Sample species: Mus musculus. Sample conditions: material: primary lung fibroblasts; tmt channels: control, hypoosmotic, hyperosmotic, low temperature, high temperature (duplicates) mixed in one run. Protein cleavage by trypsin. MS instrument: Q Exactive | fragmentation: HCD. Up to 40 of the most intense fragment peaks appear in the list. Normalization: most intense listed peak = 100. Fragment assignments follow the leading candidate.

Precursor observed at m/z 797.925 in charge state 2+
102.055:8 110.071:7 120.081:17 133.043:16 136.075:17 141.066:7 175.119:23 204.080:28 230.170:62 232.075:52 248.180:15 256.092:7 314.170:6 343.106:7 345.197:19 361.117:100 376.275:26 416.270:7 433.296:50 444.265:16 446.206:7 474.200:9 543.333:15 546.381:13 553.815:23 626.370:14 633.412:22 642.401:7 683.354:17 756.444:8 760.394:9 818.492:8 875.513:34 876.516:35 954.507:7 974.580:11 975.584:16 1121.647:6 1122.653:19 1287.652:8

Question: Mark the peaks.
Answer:
ion	m/z
y1 +K[TMT6plex]	376.275
y2 +G	433.296
y3 +I	546.381
y4 +S	633.412
y6 +GQ	818.492
y7 +G	875.513
y8 +V	974.580
y9 +F	1121.647
b2 +C[Carbamidomethyl]A	232.075
b3 +E	361.117
b4 +I	474.200
y2-NH3	416.270
b3-H2O	343.106
a1	133.043
a2	204.080
a4	446.206
int AEI	314.170
imm. E	102.055
imm. F	120.081
intact tag	230.170
y7 13C	876.516

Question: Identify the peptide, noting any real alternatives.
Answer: C[Carbamidomethyl]AEIFVGGQSIGK[TMT6plex] (99%)

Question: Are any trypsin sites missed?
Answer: Count: 0.

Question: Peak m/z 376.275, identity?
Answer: At m/z 376.275: y1, corresponding to the last residue (K), charge 1+.

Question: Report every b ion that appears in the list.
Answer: b2, b3 and b4.